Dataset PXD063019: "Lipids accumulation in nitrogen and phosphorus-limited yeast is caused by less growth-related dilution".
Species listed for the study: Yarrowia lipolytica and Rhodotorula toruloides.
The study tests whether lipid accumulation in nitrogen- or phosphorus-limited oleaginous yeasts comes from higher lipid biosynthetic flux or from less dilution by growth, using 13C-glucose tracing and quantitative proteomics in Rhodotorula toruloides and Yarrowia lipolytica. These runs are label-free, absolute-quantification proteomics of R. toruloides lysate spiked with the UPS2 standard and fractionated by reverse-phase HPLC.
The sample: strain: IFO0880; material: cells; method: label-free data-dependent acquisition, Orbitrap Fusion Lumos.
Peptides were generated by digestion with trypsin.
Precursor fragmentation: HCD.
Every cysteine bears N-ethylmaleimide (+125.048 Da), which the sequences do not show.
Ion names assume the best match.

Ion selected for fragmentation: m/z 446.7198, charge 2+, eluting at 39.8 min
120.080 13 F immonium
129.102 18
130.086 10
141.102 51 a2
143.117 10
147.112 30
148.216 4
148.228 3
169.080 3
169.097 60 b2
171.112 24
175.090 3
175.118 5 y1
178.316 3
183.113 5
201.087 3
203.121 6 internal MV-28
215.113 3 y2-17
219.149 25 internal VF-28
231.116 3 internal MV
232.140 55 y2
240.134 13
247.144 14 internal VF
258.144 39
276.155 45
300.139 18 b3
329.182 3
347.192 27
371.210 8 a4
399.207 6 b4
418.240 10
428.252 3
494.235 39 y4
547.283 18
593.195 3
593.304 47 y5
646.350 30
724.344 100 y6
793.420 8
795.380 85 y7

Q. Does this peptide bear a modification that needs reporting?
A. No, nothing to report.

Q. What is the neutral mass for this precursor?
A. 891.425 Da. Working: subtract the proton mass 1.00728 from the m/z, then multiply by 2.

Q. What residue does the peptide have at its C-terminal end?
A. Residue: arginine (R).

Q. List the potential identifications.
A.
  PAMVFDGR (0.99)

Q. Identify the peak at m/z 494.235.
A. m/z 494.235 represents y4, namely the last 4 residues (FDGR), charge 1+.

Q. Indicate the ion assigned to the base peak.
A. The peak at m/z 724.344 is the ion y6, which here means the last 6 residues (MVFDGR), charge 1+.

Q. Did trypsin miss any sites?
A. There are none.

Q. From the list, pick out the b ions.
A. b2, b3 and b4.